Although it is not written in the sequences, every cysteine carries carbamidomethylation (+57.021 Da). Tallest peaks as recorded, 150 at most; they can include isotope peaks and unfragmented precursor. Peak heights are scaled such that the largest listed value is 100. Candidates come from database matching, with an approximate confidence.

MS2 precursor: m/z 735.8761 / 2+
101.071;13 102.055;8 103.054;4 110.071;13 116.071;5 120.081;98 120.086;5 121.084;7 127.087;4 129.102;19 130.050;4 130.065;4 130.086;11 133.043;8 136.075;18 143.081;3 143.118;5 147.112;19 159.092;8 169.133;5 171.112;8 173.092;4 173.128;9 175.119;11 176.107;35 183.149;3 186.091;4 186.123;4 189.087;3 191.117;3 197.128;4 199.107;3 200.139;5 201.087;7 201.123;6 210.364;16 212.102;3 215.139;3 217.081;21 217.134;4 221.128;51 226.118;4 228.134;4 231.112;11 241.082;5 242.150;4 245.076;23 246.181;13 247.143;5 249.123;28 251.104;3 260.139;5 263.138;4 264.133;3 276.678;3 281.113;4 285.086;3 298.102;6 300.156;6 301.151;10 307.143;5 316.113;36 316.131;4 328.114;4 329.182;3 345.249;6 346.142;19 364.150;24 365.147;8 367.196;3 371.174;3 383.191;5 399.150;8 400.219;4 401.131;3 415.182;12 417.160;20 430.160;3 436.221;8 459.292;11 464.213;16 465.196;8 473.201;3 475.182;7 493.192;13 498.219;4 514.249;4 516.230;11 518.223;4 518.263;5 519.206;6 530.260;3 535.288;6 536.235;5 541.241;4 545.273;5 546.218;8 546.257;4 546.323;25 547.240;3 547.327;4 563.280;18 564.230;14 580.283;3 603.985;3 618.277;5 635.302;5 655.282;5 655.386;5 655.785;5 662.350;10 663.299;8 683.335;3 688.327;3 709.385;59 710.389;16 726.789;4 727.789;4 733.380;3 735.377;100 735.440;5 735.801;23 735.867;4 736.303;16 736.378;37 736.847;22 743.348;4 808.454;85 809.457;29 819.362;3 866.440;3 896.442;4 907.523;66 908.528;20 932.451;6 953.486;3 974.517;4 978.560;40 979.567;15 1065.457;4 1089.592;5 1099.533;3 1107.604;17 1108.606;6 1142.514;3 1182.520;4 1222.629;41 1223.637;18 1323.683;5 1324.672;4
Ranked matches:
- FTDEAVVYSNVVK [very high]
Modified residues: none; Calculated mass: 1469.7402 Da; Explained intensity: 61%; Bond coverage: 12 of 12; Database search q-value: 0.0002; From protein: Uncharacterized protein LOC116298320 (LOC116298320, A0A6P8I545); Protein positions: 988-1000; Observed mass: 1469.738 Da
Matched peaks: 102.055 (imm. E) | 120.081 (imm. F) | 121.084 (imm. F iso1) | 129.102 (y1-H2O) | 130.086 (y1-NH3) | 136.075 (imm. Y) | 143.118 (int AV-CO) | 147.112 (y1) | 171.112 (int AV) | 173.092 (int EA-CO) | 189.087 (int TD-CO) | 201.087 (int EA) | 217.081 (int TD) | 221.128 (a2) | 231.112 (b2-H2O) | 245.076 (int DE) | 246.181 (y2) | 249.123 (b2) | 251.104 (int YS) | 263.138 (int VY) | 298.102 (int DEA-H2O) | 300.156 (int EAV) | 301.151 (int SNV) | 316.113 (int DEA) | 345.249 (y3) | 346.142 (b3-H2O) | 364.150 (b3) | 365.147 (int YSN) | 400.219 (int SNVV) | 415.182 (int DEAV) | 417.160 (int TDEA) | 459.292 (y4) | 464.213 (int VYSN) | 465.196 (a4) | 475.182 (b4-H2O) | 493.192 (b4) | 536.235 (a5) | 546.218 (b5-H2O) | 546.323 (y5) | 547.327 (y5 iso1) | 564.230 (b5) | 635.302 (a6) | 663.299 (b6) | 709.385 (y6) | 710.389 (y6 iso1) | 808.454 (y7) | 809.457 (y7 iso1) | 907.523 (y8) | 908.528 (y8 iso1) | 978.560 (y9) | 979.567 (y9 iso1) | 1089.592 (y10-H2O) | 1107.604 (y10) | 1108.606 (y10 iso1) | 1222.629 (y11) | 1223.637 (y11 iso1) | 1323.683 (y12)

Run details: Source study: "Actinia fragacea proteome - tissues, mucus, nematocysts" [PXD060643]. Species sampled: Actinia fragacea. Digestion: trypsin. Which instrument? Q Exactive HF.